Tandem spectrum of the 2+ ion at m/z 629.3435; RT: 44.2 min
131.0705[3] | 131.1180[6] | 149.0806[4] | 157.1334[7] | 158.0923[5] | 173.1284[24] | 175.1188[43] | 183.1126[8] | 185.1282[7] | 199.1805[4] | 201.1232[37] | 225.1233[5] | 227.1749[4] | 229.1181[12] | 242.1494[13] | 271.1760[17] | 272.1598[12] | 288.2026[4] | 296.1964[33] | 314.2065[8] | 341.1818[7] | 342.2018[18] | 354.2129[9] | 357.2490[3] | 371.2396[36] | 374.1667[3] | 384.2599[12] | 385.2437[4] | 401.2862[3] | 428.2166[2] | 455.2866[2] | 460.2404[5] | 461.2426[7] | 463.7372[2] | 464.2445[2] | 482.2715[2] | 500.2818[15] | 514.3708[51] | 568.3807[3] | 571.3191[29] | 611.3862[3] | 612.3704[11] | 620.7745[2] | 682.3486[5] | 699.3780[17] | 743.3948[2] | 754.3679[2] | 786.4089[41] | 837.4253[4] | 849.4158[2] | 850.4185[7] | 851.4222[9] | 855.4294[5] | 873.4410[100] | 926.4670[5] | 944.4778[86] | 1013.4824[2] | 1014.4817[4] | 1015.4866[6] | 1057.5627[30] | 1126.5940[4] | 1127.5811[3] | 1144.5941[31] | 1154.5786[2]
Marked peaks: 175.1188 y1; 371.2396 y3; 500.2818 y4; 571.3191 y5; 699.3780 y6; 786.4089 y7; 873.4410 y8; 944.4778 y9; 1057.5627 y10; 1144.5941 y11; 201.1232 b2; 314.2065 b3; 385.2437 b4; 158.0923 y1-17; 354.2129 y3-17; 482.2715 y4-18; 682.3486 y6-17; 855.4294 y8-18; 428.2166 y8-18(2+); 926.4670 y9-18; 463.7372 y9-18(2+); 183.1126 b2-18; 296.1964 b3-18; 173.1284 a2; 357.2490 a4; 157.1334 int LA-28; 185.1282 int LA; 272.1598 int SLA; 374.1667 int ASSQ
Best match: ISLASSQAEPVR
Assignment confidence: 0.99
Mods: none
Elemental formula: C53H92N16O19
Bond coverage: 10 of 11
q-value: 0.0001
From protein: Proliferation marker protein Ki-67 (Mki67, E9PVX6)
Location: 1940-1951
Residues whose order the peaks leave open: P10-V11

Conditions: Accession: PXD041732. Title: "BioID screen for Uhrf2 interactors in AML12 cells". Organism(s): Mus musculus. Experimental condition: strain: AML12; material: hepatocyte cell line cells; genotype: doxycycline-inducible Uhrf2-BioID; treatment: doxycycline + MG-132; dose: doxycycline 10 ug/ml, MG-132 5 uM; medium: DMEM, 10% FBS, 1% penicillin/streptomycin, 50 uM biotin; extract: streptavidin pull-down of biotinylated proteins. Protease for the digest: trypsin. Mass spectrometer: Q Exactive HF.